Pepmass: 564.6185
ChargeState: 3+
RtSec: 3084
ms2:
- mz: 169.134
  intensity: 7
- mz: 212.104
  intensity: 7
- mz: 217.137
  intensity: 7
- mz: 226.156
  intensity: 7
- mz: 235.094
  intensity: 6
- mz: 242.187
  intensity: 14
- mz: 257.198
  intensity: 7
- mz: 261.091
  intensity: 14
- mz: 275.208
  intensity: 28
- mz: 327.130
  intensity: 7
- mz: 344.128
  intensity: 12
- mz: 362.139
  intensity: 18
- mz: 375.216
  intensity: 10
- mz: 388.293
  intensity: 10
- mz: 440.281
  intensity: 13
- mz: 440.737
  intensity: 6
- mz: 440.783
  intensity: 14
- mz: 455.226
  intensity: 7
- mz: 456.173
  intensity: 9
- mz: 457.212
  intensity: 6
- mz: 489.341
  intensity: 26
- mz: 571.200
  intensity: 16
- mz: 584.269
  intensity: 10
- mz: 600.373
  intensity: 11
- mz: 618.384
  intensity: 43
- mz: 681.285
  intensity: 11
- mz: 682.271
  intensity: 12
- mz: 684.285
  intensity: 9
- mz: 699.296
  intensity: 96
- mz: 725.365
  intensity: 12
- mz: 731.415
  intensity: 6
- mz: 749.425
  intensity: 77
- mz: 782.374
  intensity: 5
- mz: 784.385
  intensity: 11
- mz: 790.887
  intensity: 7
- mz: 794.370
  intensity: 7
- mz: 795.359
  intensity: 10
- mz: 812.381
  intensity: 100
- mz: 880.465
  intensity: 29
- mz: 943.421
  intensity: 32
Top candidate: KPNDEDLMMETLKK
Confidence: firm, 99%
Mods: none
Chemical formula: C71H122N18O25S2
Calculated mass: 1690.8270 Da
Explained intensity: 90%
Bond coverage: 11 of 13
Observed mass: 1690.834 Da
Residues whose order the peaks leave open: N3-D4
Marked peaks:
812.381: b7
699.296: b6
749.425: y6
618.384: y5
943.421: b8
880.465: y7
275.208: y2
489.341: y4
362.139: internal-MET
571.200: internal-PNDED
242.187: internal-LK
261.091: internal-ME
344.128: internal-MET-H2O
682.271: b6-NH3
784.385: a7
600.373: y5-H2O
681.285: b6-H2O
388.293: y3
584.269: b5
375.216: y6(2+)
795.359: b7-NH3
456.173: internal-PNDE
684.285: internal-PNDEDL
794.370: b7-H2O
455.226: b4
226.156: b2
327.130: internal-PND
257.198: y2-H2O
212.104: internal-PN
440.737: y7(2+)
731.415: y6-H2O
782.374: y13(2+)

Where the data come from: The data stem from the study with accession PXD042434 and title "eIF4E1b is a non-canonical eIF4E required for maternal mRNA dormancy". The analysed material came from Danio rerio. Protease used: trypsin. Fragmentation was done with HCD.